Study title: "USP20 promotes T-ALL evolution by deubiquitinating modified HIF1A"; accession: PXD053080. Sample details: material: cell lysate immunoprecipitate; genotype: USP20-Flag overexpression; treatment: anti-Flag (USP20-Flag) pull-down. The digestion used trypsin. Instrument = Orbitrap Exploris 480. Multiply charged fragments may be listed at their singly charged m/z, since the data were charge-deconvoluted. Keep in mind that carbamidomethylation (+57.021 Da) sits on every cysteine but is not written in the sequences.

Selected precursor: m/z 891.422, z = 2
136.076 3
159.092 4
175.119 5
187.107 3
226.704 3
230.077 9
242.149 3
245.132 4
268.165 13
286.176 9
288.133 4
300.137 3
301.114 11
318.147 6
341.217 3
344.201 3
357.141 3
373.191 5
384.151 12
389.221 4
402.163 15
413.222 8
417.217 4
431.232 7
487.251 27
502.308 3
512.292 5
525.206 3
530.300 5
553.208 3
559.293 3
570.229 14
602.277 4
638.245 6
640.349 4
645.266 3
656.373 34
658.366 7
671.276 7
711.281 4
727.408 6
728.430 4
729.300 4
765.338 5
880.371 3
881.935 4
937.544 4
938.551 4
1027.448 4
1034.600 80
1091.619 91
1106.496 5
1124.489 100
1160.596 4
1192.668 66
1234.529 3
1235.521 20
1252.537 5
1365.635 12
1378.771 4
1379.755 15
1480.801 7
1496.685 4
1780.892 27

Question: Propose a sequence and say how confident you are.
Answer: VSVMLQPFDYDPNEK
Certainty: 99%
Not ruled out: none

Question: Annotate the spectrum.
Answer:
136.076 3 imm Y
159.092 4 ?
175.119 5 ?
187.107 3 b2
226.704 3 ?
230.077 9 ?
242.149 3 ?
245.132 4 ?
268.165 13 b3-18
286.176 9 b3
288.133 4 ?
300.137 3 int SVM-18
301.114 11 ?
318.147 6 int SVM
341.217 3 ?
344.201 3 int VML
357.141 3 ?
373.191 5 int MLQ
384.151 12 ?
389.221 4 a4
402.163 15 ?
413.222 8 ?
417.217 4 b4
431.232 7 int SVML
487.251 27 y4
502.308 3 a5
512.292 5 b5-18
525.206 3 ?
530.300 5 b5
553.208 3 ?
559.293 3 ?
570.229 14 ?
602.277 4 y5
638.245 6 int PFDYD
640.349 4 b6-18
645.266 3 ?
656.373 34 ?
658.366 7 b6
671.276 7 ?
711.281 4 ?
727.408 6 ?
728.430 4 ?
729.300 4 ?
765.338 5 y6
880.371 3 y7
881.935 4 ?
937.544 4 ?
938.551 4 ?
1027.448 4 y8
1034.600 80 ?
1091.619 91 ?
1106.496 5 y9-18
1124.489 100 y9
1160.596 4 ?
1192.668 66 ?
1234.529 3 y10-18
1235.521 20 y10-17
1252.537 5 y10
1365.635 12 y11
1378.771 4 ?
1379.755 15 ?
1480.801 7 ?
1496.685 4 y12
1780.892 27 ?

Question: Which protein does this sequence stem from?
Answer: Vesicle-associated membrane protein-associated protein A (VAPA, Q9P0L0), residues 76 to 90 (not unique: other genes encoding it, 1).

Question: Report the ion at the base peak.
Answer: The annotation at m/z 1124.489 is y9, which stands for the last 9 residues (PFDYDPNEK), charge 1+.

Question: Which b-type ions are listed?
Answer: b2, b3, b4, b5 and b6.

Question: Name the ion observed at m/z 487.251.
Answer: m/z 487.251 is y4: the last 4 residues (PNEK), charge 1+.